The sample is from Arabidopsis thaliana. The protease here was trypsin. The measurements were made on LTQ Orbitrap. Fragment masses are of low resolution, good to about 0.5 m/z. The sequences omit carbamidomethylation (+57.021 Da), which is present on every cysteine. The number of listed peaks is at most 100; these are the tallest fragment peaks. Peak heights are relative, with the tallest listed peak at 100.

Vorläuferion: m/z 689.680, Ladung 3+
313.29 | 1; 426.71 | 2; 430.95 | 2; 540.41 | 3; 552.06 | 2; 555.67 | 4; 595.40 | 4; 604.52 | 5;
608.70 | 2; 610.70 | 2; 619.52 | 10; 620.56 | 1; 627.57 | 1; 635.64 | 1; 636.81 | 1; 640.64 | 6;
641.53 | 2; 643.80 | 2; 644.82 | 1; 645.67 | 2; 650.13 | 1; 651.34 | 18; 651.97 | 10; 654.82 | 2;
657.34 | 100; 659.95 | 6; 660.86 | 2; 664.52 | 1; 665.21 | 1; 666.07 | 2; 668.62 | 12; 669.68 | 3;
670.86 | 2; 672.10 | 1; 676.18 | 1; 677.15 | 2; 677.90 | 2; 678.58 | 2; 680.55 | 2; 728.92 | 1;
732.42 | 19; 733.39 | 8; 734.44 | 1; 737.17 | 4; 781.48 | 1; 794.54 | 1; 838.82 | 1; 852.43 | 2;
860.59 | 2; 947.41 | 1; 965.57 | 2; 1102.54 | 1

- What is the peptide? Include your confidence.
  RRS(+79.97)DSVAINQKPNAGFAR
Conf.: good, 85%
Other candidates: RRSDS(+79.97)VAINQKPNAGFAR - speculative, 15%
The fragments leave the site open.

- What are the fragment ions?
  426.71 [b7 2+], 555.67 [b10-H3PO4 2+], 595.40 [b4], 604.52 [b10 2+], 619.52 [b11-H3PO4 2+], 643.80 [y12 2+], 657.34 [precursor-H3PO4 3+], 668.62 [b11 2+], 732.42 [y7], 733.39 [y7 isotope], 737.17 [y14 2+], 965.57 [b8]

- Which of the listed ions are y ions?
  y7, y12 and y14.

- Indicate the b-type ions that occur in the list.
  b4, b7, b8, b10 and b11.